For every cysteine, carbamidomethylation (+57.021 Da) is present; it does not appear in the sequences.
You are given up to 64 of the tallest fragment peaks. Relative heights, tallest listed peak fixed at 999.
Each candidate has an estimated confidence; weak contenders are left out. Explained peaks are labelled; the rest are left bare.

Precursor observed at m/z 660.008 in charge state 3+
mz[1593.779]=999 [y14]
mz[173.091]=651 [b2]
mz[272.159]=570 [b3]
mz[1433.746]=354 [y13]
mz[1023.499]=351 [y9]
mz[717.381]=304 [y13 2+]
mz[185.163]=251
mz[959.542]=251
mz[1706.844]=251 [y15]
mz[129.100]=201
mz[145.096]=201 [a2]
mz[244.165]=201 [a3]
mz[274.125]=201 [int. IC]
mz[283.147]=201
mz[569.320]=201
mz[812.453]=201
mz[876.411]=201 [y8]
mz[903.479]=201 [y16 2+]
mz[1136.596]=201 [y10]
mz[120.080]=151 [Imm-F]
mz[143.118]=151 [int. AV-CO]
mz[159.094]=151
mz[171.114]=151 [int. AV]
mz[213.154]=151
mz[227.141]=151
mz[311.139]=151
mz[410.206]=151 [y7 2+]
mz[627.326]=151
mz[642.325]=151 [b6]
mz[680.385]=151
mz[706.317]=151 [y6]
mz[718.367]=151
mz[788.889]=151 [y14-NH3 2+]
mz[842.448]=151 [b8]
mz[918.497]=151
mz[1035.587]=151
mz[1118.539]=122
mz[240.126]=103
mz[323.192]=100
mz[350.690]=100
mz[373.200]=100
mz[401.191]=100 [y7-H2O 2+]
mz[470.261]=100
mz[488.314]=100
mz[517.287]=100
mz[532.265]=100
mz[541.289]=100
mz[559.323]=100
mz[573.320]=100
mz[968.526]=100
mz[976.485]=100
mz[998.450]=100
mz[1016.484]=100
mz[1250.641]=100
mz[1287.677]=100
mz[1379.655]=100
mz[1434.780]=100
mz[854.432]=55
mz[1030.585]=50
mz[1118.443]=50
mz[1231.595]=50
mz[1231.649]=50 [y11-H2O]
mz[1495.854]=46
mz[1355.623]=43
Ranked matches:
* TAVICPSLIFGISHGYDK (secure)
Mods: only the fixed ones
Formula: C90H140N22O26S
Matched intensity: 55%
Bonds covered: 10 of 17
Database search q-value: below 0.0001

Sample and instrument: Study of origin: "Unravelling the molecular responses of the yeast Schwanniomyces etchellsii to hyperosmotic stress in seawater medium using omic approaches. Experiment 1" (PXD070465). Sample details: organism: Schwanniomyces etchellsii; strain: CECT 11406; material: yeast cells. Digested with trypsin. MS/MS acquired on TripleTOF 6600+.